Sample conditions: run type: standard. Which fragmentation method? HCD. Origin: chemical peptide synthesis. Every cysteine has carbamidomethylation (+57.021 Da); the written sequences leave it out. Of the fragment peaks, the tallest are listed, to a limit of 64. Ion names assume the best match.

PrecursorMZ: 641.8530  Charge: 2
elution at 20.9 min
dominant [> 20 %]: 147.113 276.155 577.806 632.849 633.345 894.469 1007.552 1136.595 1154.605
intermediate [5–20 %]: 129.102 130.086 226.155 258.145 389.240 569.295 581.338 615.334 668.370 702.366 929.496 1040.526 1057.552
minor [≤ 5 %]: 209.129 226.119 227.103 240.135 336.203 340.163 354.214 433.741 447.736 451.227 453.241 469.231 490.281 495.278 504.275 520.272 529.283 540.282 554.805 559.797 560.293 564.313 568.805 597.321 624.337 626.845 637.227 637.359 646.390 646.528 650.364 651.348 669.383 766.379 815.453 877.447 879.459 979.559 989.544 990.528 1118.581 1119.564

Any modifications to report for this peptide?
No, none.

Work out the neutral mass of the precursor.
1281.691 Da = 2 × (m/z − 1.00728).

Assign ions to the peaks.
129.102 -> y1-18, 130.086 -> y1-17, 147.113 -> y1, 209.129 -> b2-17, 226.119 -> int PQ, 226.155 -> b2, 227.103 -> int PE, 258.145 -> y2-18, 276.155 -> y2, 336.203 -> b3-18, 340.163 -> int PQN, 354.214 -> b3, 389.240 -> y3, 447.736 -> b8(2+), 451.227 -> b4-17, 469.231 -> int PEIE, 495.278 -> b9-18(2+), 504.275 -> b9(2+), 520.272 -> y9-18(2+), 529.283 -> y9(2+), 559.797 -> b10-18(2+), 560.293 -> b10-17(2+), 564.313 -> b5-17, 568.805 -> b10(2+), 569.295 -> y10-17(2+), 577.806 -> y10(2+), 581.338 -> b5, 597.321 -> y5-18, 615.334 -> y5, 632.849 -> precursor-18(2+), 633.345 -> precursor-17(2+), 650.364 -> b6-18, 651.348 -> b6-17, 668.370 -> b6, 702.366 -> y6, 815.453 -> y7, 877.447 -> b8-17, 894.469 -> b8, 929.496 -> y8, 979.559 -> a9, 989.544 -> b9-18, 990.528 -> b9-17, 1007.552 -> b9, 1040.526 -> y9-17, 1057.552 -> y9, 1118.581 -> b10-18, 1119.564 -> b10-17, 1136.595 -> b10, 1154.605 -> y10

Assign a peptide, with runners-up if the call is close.
KPQNLSPEIEK, 99%

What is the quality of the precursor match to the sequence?
Error -1.1 ppm vs. calculated m/z 641.8537.

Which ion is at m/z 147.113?
m/z 147.113, ion y1, the last residue (K), charge 1+.

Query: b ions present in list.
b2, b3, b5, b6, b8, b9 and b10.